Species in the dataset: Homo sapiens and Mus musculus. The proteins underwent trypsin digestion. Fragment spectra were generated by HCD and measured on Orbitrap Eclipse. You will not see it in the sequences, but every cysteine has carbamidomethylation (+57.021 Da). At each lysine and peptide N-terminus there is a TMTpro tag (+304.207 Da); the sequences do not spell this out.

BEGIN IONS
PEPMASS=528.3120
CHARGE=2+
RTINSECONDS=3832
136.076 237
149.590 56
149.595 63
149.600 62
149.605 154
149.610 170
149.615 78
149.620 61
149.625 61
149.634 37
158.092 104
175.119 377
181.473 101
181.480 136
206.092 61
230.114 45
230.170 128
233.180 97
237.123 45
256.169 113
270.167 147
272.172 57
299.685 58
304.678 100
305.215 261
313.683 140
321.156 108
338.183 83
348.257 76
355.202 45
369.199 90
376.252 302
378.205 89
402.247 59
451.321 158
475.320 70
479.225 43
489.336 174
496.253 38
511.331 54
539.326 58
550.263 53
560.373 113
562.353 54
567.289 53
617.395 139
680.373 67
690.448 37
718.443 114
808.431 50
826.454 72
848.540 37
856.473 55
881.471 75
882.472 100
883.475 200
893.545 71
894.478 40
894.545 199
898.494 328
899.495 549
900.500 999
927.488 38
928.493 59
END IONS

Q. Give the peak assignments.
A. 175.119 (y1 +R), 338.183 (y2 +Y), 496.253 (y4 +GT), 567.289 (y5 +A), 680.373 (y6 +L), 376.252 (b1 +A), 489.336 (b2 +L), 560.373 (b3 +A), 617.395 (b4 +G), 718.443 (b5 +T), 158.092 (y1-NH3), 321.156 (y2-NH3), 479.225 (y4-NH3), 550.263 (y5-NH3), 348.257 (a1), 690.448 (a5), 230.114 (internal AGT), 136.076 (Y immonium), 305.215 (whole tag)

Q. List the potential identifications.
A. ALAGTYR
How sure: firm, 99%

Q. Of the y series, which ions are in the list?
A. y1, y2, y4, y5 and y6.

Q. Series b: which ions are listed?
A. b1, b2, b3, b4 and b5.